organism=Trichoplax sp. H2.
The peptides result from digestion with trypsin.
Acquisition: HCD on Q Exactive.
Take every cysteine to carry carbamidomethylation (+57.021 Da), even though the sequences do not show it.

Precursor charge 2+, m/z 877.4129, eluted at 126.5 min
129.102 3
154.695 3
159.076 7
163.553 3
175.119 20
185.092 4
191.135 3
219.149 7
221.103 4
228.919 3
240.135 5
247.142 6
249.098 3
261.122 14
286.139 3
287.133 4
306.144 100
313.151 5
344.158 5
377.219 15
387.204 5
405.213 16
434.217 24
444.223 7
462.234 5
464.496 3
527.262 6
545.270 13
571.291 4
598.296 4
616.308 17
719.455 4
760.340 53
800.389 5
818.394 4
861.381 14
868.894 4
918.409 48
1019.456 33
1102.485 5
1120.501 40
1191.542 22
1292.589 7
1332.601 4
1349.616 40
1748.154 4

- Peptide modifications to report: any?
  Modifications to report: none.

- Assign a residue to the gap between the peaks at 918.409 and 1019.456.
  Taking the difference yields 101.047, in agreement with threonine (T), residue mass 101.048.

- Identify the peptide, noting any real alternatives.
  TGFVGTATTGTPNDCVR
Chance of being right: 0.99

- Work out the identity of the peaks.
  159.08: b2
175.12: y1
219.15: internal FV-CO
247.14: internal FV
306.14: b3
313.15: internal TPN
377.22: a4
387.20: b4-H2O
405.21: b4
434.22: y3
444.22: b5-H2O
462.23: b5
545.27: b6-H2O
616.31: b7-H2O
760.34: y6
861.38: y7
868.89: parent-NH3^2+
918.41: y8
1019.46: y9
1102.49: y10-H2O
1120.50: y10
1191.54: y11
1292.59: y12
1349.62: y13

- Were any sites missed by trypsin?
  There are none.

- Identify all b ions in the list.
  b2, b3, b4 and b5.